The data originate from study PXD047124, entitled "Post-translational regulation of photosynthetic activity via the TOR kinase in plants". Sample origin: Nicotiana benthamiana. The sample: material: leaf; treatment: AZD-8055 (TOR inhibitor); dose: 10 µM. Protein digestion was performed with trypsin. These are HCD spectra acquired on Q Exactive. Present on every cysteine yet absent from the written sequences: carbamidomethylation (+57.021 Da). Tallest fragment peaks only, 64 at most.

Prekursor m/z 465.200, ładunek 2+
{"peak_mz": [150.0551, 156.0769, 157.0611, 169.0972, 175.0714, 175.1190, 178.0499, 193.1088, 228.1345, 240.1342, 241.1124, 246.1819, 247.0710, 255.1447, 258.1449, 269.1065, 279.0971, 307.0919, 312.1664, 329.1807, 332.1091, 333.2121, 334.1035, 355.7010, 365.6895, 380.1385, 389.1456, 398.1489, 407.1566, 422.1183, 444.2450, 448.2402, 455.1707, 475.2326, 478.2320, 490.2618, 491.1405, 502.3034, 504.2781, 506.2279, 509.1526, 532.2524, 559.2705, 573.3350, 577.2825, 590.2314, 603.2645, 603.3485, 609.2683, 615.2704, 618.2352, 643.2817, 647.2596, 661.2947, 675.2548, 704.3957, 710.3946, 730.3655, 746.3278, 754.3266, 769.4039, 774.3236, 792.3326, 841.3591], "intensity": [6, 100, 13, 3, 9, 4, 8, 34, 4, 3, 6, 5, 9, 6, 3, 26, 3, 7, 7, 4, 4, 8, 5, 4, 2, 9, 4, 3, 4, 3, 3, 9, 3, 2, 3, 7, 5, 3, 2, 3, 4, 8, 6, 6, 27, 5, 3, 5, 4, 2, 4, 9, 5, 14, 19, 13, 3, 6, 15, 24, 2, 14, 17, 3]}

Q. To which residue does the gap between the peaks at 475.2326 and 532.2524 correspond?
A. With a residue mass of 57.0215, glycine (G) matches the gap of 57.0198.

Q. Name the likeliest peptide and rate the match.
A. HMEGYGVH [0.99]

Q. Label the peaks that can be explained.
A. 156.0769 (y1), 241.1124 (a2), 255.1447 (y2), 269.1065 (b2), 312.1664 (y3), 380.1385 (b3-H2O), 398.1489 (b3), 407.1566 (int EGYG), 455.1707 (b4), 475.2326 (y4), 532.2524 (y5), 618.2352 (b5), 643.2817 (y6-H2O), 647.2596 (a6), 661.2947 (y6), 675.2548 (b6), 746.3278 (a7), 774.3236 (b7), 792.3326 (y7)

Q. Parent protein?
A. Catalase isozyme 1 (CAT-1, P49319, Nicotiana tabacum), residues 201 to 208 (other genes whose proteins hold it: 3).